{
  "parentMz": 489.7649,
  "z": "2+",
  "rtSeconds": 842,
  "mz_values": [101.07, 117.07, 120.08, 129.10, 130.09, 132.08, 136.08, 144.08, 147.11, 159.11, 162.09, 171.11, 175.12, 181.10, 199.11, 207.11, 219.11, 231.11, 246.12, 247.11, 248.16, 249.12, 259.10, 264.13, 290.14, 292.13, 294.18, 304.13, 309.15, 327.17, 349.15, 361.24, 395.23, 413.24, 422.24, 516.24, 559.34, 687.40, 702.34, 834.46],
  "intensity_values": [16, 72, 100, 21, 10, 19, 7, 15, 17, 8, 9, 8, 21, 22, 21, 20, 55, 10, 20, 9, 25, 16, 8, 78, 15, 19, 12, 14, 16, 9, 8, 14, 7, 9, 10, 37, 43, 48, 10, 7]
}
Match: (cam)-SFGAPTITK - more likely than not
Measured neutral mass: 977.515 Da
Matched peaks: 147.11 (y1); 248.16 (y2); 361.24 (y3); 559.34 (y5); 687.40 (y7); 834.46 (y8); 292.13 (b2); 349.15 (b3); 129.10 (y1-H2O); 130.09 (y1-NH3); 117.07 (a1); 264.13 (a2); 171.11 (int PT-CO); 181.10 (int PT-H2O); 199.11 (int PT); 327.17 (int GAPT); 413.24 (int PTIT); 120.08 (immonium F)

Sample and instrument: Digested with trypsin. Precursors were fragmented using HCD; instrument: Q Exactive HF.